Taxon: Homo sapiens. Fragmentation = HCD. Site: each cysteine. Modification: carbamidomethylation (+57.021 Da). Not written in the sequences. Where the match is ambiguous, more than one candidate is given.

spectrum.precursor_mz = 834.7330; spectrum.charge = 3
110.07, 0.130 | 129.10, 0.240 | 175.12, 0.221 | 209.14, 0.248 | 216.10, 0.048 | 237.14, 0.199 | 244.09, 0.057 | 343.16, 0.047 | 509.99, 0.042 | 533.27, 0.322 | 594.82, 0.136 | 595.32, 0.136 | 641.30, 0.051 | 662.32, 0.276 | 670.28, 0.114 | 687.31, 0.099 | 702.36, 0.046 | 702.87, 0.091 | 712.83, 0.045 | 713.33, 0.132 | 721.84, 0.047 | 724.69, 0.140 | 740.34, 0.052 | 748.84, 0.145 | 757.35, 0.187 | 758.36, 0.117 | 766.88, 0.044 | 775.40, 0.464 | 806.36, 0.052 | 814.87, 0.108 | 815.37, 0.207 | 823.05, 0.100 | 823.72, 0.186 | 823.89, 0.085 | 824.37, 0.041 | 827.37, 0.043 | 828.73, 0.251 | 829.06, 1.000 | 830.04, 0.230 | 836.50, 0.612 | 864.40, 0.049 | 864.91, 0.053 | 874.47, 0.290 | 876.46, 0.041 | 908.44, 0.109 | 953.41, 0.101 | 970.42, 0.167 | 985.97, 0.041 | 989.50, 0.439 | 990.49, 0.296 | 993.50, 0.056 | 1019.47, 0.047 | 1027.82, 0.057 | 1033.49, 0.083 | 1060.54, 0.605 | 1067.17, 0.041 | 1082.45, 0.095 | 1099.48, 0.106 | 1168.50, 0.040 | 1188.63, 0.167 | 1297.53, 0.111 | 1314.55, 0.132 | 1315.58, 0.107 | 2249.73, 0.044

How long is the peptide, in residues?
The peptide is 23 residues long.

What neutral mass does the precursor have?
A neutral mass of 2501.177 Da follows from (m/z − 1.00728) × 3.

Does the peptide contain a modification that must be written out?
None to report.

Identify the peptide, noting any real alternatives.
1) QSDAREPGEESQKADVLEGTAER (secure, 99%)

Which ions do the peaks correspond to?
175.12 is y_1; 216.10 is b_2; 533.27 is y_5; 594.82 is y_11^2; 595.32 is y_11^2 iso1; 662.32 is y_6; 670.28 is b_6-NH3; 687.31 is b_6; 702.36 is y_13^2; 712.83 is b_13-H2O^2; 713.33 is b_13-NH3^2; 721.84 is b_13^2; 724.69 is y_20^3; 748.84 is b_14-NH3^2; 757.35 is b_14^2; 758.36 is y_7-NH3; 766.88 is y_14^2; 775.40 is y_7; 806.36 is b_15-NH3^2; 814.87 is b_15^2; 815.37 is b_15^2 iso1; 824.37 is b_8-NH3; 828.73 is parent-H2O^3; 829.06 is parent-NH3^3; 864.40 is b_16^2; 874.47 is y_8; 908.44 is y_17^2; 953.41 is b_9-NH3; 970.42 is b_9; 989.50 is y_9; 1060.54 is y_10; 1082.45 is b_10-NH3; 1099.48 is b_10; 1168.50 is b_11-H2O; 1188.63 is y_11; 1297.53 is b_12-NH3; 1314.55 is b_12